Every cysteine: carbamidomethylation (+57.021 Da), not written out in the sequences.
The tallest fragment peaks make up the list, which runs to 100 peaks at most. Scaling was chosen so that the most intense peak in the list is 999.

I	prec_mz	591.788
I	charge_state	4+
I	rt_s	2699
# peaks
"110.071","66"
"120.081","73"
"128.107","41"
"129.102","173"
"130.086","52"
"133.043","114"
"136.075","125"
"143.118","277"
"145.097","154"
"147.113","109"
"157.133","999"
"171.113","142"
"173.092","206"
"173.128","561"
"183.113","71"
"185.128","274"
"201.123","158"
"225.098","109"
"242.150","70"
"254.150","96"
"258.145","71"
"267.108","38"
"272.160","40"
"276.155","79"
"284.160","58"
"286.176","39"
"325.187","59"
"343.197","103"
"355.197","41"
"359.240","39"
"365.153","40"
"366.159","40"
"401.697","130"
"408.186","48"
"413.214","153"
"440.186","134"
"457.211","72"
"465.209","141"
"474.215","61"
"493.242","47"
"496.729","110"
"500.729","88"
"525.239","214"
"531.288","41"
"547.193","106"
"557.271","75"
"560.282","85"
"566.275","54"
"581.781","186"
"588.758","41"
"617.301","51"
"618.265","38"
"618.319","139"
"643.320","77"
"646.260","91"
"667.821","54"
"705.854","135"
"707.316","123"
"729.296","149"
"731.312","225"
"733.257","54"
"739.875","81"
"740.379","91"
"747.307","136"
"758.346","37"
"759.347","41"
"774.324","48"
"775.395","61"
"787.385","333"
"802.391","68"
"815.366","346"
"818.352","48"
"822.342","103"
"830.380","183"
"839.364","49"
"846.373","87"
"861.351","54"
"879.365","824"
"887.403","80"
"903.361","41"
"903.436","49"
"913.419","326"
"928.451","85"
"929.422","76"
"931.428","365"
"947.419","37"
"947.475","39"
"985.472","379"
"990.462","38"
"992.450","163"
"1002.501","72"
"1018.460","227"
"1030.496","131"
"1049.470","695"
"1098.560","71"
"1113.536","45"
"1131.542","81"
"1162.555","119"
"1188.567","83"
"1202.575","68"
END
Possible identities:
* ALCDRDVTVTAIGIGDM[Oxidation]FHEK 0.99
Modified residues: oxidation on M17 | Chemical formula: C100H162N28O34S2 | Share of listed intensity explained: 76% | Cleavages seen: 16 of 20 | Source protein: Collagen alpha-2(VI) chain (COL6A2, P12110) | Organism: Homo sapiens
Labelled peaks: 147.113 is y1, 276.155 is y2, 413.214 is y3, 560.282 is y4, 707.316 is y5, 822.342 is y6, 879.365 is y7, 440.186 is y7²⁺, 992.450 is y8, 496.729 is y8²⁺, 1049.470 is y9, 525.239 is y9²⁺, 1162.555 is y10, 581.781 is y10²⁺, 617.301 is y11²⁺, 667.821 is y12²⁺, 185.128 is b2, 731.312 is b6, 366.159 is b6²⁺, 830.380 is b7, 931.428 is b8, 1030.496 is b9, 1131.542 is b10, 566.275 is b10²⁺, 1202.575 is b11, 129.102 is y1-H2O, 130.086 is y1-NH3, 258.145 is y2-H2O, 643.320 is y5-CH4SO, 758.346 is y6-CH4SO, 815.366 is y7-CH4SO, 861.351 is y7-H2O, 408.186 is y7-CH4SO²⁺, 928.451 is y8-CH4SO, 985.472 is y9-CH4SO, 493.242 is y9-CH4SO²⁺, 1098.560 is y10-CH4SO, 913.419 is b8-H2O, 457.211 is b8-H2O²⁺, 1113.536 is b10-H2O, 557.271 is b10-H2O²⁺, 157.133 is a2, 802.391 is a7, 903.436 is a8, 1002.501 is a9, 143.118 is IG-CO internal, 145.097 is TA-CO internal, 171.113 is IG internal, 173.092 is TA internal, 173.128 is VT-CO internal, 183.113 is VT-H2O internal, 201.123 is VT internal, 242.150 is AIG internal, 254.150 is VTA-H2O internal, 267.108 is HE internal, 272.160 is VTA internal, 286.176 is TAI internal, 343.197 is TAIG internal, 547.193 is CDRD internal, 110.071 is Imm-H, 120.081 is Imm-F, 133.043 is Imm-C(cam)

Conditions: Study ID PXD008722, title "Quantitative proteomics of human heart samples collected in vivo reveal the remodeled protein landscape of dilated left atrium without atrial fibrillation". Sample origin: Homo sapiens. Sample details: material: right atrium biopsy; clinical group: mitral valve regurgitation; fraction: 10. The proteins underwent trypsin digestion. Acquired on Q Exactive with HCD.